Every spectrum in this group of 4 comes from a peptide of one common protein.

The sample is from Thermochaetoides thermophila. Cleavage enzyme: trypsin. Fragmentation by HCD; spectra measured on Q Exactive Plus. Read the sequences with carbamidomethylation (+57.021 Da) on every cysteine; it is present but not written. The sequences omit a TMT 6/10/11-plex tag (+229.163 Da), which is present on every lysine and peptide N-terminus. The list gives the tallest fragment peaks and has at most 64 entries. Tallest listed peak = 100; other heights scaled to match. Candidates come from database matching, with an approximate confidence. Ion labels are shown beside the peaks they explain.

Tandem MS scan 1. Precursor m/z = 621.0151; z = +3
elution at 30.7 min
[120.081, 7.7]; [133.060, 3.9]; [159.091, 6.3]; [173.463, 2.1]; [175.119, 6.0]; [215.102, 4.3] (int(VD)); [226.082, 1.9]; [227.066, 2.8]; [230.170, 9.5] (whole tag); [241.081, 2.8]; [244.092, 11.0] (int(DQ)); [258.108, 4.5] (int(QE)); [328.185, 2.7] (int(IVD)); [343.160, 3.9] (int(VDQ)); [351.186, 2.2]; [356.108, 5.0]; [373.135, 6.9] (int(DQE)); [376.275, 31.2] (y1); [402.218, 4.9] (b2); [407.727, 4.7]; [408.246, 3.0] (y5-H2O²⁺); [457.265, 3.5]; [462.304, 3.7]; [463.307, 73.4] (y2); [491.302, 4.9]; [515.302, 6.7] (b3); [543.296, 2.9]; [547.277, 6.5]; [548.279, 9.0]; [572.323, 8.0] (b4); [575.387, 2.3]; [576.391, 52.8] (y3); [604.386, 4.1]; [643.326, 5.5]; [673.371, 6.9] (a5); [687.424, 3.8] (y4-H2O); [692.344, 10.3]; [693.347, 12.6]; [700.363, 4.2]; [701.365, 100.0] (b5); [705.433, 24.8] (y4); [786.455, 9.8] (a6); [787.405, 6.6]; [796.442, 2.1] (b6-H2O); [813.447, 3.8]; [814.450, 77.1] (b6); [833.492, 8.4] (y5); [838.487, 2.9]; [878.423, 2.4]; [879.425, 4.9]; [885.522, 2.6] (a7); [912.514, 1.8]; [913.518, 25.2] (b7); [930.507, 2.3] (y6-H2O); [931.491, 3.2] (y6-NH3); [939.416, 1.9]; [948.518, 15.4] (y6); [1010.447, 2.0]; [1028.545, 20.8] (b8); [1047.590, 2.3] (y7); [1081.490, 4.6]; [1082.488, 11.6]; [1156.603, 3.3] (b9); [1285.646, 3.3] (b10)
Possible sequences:
* GDLGEIVDQELSK [confident]

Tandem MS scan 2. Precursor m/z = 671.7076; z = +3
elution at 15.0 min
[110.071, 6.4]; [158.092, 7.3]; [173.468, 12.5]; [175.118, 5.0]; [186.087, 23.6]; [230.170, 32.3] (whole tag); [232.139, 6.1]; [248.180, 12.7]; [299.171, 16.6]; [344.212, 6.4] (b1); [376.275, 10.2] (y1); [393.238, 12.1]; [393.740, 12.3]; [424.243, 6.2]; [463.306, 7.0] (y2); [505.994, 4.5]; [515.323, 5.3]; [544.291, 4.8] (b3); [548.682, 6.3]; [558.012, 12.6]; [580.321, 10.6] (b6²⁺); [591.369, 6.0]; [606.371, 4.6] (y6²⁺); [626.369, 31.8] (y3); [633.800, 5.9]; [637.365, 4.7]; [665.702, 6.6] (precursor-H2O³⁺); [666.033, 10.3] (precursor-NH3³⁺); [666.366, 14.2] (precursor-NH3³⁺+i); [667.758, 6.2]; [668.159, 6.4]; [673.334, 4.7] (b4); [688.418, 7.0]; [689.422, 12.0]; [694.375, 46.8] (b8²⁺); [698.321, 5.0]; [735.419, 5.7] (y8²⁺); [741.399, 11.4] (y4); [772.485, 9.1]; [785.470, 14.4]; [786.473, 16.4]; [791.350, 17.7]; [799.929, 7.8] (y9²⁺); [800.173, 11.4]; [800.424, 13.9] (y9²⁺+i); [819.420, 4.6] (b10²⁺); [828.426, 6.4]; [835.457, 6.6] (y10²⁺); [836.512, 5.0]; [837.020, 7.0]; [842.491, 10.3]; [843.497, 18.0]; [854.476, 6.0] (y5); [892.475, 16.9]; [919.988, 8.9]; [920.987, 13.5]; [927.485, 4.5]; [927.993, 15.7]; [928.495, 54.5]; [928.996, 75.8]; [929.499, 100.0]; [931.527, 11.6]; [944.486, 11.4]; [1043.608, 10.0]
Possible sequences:
* NAEEEKIDYSK [confident]

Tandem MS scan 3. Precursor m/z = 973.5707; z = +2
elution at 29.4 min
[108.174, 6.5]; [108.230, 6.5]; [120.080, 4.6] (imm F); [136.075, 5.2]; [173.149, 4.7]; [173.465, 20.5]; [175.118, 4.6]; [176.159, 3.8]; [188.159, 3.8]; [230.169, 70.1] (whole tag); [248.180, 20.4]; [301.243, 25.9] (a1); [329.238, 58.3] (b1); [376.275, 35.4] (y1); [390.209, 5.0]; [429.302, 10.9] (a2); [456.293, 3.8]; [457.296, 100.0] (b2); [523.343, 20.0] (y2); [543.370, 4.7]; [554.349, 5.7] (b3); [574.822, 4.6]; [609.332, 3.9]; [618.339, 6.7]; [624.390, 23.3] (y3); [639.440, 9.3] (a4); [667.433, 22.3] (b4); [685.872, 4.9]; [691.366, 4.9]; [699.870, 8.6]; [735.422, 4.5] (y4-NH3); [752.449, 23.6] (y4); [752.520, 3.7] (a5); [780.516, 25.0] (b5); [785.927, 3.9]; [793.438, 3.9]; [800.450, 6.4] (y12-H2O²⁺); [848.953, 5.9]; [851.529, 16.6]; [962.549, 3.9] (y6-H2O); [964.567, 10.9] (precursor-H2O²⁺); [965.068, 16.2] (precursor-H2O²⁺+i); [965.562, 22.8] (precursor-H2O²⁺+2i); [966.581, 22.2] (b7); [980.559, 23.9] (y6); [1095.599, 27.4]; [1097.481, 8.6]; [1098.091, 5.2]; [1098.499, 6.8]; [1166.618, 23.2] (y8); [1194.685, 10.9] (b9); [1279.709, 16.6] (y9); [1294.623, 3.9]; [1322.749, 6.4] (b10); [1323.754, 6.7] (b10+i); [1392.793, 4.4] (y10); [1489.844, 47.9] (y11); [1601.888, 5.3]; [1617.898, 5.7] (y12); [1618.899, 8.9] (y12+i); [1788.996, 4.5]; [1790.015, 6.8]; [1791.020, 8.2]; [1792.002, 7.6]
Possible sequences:
* VQPILADEVQTFK [confident]

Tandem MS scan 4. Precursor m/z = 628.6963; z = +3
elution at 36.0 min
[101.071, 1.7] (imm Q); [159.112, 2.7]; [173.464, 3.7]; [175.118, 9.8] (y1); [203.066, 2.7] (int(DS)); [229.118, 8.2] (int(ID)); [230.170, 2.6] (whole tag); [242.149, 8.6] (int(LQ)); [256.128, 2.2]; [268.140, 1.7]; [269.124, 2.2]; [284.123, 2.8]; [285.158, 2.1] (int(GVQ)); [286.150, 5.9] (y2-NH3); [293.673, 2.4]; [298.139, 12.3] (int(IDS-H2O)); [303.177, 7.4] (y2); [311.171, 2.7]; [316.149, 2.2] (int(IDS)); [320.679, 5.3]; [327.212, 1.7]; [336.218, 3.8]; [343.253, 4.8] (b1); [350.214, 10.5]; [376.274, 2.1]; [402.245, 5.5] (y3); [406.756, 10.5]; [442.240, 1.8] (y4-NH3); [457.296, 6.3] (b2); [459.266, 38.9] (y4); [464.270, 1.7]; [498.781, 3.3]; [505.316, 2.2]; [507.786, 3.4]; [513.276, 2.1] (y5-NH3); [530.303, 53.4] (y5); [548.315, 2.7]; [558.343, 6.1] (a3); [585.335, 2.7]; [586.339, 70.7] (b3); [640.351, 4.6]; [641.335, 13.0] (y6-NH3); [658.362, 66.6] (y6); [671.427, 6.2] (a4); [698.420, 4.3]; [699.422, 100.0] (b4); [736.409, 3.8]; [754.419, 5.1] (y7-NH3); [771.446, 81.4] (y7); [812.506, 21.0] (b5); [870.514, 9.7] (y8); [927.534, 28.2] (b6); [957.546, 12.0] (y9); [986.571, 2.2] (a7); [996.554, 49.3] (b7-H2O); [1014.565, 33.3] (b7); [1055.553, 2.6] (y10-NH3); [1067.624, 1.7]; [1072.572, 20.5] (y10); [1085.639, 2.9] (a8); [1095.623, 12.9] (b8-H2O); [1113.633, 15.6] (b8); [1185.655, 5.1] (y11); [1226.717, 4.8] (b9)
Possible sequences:
* INEIIDSVLQAGVQR [confident]

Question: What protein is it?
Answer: Uncharacterized protein (CTHT_0011900, G0S106, Chaetomium thermophilum).

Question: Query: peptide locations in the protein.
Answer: VQPILADEVQTFK (58-70), INEIIDSVLQAGVQR (642-656), GDLGEIVDQELSK (814-826), NAEEEKIDYSK (998-1008).

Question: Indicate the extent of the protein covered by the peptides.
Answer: Together they cover 52 out of 1050 residues (5%).